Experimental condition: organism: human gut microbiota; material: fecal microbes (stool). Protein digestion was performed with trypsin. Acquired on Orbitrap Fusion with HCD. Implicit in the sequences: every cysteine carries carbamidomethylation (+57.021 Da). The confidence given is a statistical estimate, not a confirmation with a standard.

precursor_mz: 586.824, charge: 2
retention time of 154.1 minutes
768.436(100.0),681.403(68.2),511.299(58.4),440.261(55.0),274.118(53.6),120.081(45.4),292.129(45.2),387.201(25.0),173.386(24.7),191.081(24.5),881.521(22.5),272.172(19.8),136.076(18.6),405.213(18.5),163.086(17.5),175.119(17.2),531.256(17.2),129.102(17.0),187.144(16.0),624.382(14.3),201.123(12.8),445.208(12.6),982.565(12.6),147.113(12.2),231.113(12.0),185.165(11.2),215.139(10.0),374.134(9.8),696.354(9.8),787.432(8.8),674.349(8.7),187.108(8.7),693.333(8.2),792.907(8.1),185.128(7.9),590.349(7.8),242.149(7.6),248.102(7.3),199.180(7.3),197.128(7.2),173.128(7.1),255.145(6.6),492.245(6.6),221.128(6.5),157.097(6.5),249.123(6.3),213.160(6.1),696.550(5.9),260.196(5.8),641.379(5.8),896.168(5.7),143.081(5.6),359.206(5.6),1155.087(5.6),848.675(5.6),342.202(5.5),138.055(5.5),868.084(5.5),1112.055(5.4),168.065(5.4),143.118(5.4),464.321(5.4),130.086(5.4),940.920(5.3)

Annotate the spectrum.
768.436 y(8)
681.403 y(7)
511.299 y(5)
440.261 y(4)
274.118 b(2)-H2O
120.081 immonium F
292.129 b(2)
387.201 b(3)-H2O
191.081 b(1)
881.521 y(9)
272.172 y(2)
405.213 b(3)
163.086 a(1)
175.119 y(1)
531.256 b(5)-H2O
187.144 internal-TL-CO
624.382 y(6)
201.123 internal-LS
982.565 y(10)
215.139 internal-TL
185.128 internal-IA
242.149 internal-GIA
197.128 internal-TL-H2O
173.128 internal-LS-CO
255.145 y(2)-NH3
492.245 b(4)

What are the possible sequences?
(+43.01)-FTLSGIAPAPR
Confidence in the match: probable, 90%